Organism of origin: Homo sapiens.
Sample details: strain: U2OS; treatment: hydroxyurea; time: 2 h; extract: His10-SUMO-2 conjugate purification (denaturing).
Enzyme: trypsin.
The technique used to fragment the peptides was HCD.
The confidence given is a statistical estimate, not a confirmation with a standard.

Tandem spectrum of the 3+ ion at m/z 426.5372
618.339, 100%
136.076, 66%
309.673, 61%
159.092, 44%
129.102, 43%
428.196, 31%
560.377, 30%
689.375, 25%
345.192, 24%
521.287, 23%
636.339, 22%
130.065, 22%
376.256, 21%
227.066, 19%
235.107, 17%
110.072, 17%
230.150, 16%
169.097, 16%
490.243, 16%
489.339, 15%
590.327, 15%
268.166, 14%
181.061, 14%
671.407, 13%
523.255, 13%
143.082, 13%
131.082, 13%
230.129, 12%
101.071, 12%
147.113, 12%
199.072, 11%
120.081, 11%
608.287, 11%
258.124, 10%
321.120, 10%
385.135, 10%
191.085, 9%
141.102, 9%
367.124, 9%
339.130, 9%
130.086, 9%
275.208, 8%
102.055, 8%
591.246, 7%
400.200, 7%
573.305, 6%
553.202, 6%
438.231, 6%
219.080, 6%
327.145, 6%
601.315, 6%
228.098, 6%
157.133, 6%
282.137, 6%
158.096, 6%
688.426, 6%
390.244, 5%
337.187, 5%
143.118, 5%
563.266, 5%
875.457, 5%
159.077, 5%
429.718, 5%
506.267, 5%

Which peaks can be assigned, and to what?
* 102.055 = a1
* 129.102 = y1-18
* 130.086 = y1-17
* 147.113 = y1
* 159.092 = W immonium
* 227.066 = b2-18
* 309.673 = y5^2
* 345.192 = y6^2
* 385.135 = b4-18
* 390.244 = y3
* 429.718 = y7-17^2
* 438.231 = y7^2
* 521.287 = y4
* 601.315 = y5-17
* 618.339 = y5
* 689.375 = y6
* 875.457 = y7

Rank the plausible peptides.
EDGTWAPMRSK
Assignment confidence: confident, 99%

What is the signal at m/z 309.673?
m/z 309.673: y5^2, the last 5 residues (PMRSK), charge 2+.

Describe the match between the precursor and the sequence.
Expected m/z 426.5363; deviation +2.1 ppm.